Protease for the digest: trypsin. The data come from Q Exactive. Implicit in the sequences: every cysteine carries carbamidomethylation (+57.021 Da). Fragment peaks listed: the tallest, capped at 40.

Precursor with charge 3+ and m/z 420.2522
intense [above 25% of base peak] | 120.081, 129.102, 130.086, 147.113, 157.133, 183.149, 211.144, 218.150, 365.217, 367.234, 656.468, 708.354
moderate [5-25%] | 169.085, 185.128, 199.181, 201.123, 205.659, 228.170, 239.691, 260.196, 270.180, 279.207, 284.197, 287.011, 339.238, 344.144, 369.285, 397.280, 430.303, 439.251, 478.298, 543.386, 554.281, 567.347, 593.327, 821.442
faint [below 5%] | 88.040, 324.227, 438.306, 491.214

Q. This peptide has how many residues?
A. Residues: 11.

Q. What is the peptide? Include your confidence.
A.
- VKPIIDDIFAK: 99%

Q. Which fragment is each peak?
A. {"imm(D)": 88.040, "imm(F)": 120.081, "y1-H2O": 129.102, "y1-NH3": 130.086, "y1": 147.113, "y2-NH3": 201.123, "b2-NH3": 211.144, "y2": 218.150, "b2": 228.170, "internal-PII": 324.227, "internal-KPI": 339.238, "internal-IDD": 344.144, "y3": 365.217, "b4": 438.306, "b8-NH3++": 439.251, "y4": 478.298, "internal-DDIF": 491.214, "internal-PIIDD": 554.281, "y5": 593.327, "y6": 708.354, "y7": 821.442}

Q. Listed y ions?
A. y1, y2, y3, y4, y5, y6 and y7.

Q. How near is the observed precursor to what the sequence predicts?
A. Error in ppm: +1.2 (calculated m/z 420.2517).